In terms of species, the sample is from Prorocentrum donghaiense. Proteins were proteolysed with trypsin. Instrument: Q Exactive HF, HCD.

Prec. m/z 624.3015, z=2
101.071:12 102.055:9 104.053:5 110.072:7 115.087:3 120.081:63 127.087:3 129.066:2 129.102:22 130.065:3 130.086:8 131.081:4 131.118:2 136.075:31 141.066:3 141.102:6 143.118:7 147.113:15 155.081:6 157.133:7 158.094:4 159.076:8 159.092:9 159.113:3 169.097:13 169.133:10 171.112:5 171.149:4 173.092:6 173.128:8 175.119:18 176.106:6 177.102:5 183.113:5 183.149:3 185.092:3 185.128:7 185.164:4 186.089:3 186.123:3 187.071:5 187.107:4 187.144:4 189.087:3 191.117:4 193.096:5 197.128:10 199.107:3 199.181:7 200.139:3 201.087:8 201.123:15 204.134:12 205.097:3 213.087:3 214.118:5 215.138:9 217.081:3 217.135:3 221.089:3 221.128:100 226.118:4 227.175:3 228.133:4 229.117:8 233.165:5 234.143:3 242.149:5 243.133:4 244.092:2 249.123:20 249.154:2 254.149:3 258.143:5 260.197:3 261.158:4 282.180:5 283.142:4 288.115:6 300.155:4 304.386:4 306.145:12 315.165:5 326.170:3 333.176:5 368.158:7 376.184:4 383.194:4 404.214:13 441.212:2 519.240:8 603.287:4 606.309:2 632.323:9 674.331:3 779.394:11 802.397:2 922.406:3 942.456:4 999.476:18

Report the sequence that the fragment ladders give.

In neutral form, the 2+ precursor at m/z 624.3015 has a mass of 1246.588 Da.

Series: y; read from: C-terminus; start: water plus a proton (19.018):
y1 147.113: +128.095 = K
y2 204.134: +57.021 = G
y3 333.176: +129.042 = E
y4 404.214: +71.038 = A
y5 519.240: +115.026 = D
y6 632.323: +113.083 = L/I
y7 779.394: +147.071 = F
y8 942.456: +163.062 = Y
y9 999.476: +57.020 = G
Gap from the last y ion to MH+: 248.12 = a gap that could be F + T

b series, N-terminal end first, starting from the mass of a proton (1.007):
b2 249.123: +248.116 = a gap that could be F + T
b3 306.145: +57.022 = G

These singly charged ions give only part of the sequence: [gap 248.116]GYFLDAEGK. L = Leu or Ile.

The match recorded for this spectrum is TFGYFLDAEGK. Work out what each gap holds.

TF weighs 248.116, for the gap of 248.116.
Peptide mass: 1246.587 Da (calculated).

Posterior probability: 0.99
Peak labels: 102.055 = imm(E), 120.081 = imm(F), 129.102 = y_1-H2O, 130.086 = y_1-NH3, 136.075 = imm(Y), 147.113 = y_1, 159.076 = int DA-CO, 173.092 = int AE-CO, 177.102 = int FG-CO, 186.123 = y_2-H2O, 187.071 = int DA, 187.107 = y_2-NH3, 201.087 = int AE, 201.123 = int LD-CO, 204.134 = y_2, 205.097 = int FG, 221.128 = a_2, 229.117 = int LD, 233.165 = int FL-CO, 249.123 = b_2, 261.158 = int FL, 300.155 = int LDA, 306.145 = b_3, 315.165 = y_3-H2O, 333.176 = y_3, 368.158 = int FGY, 376.184 = int FLD, 404.214 = y_4, 519.240 = y_5, 632.323 = y_6, 779.394 = y_7, 942.456 = y_8, 999.476 = y_9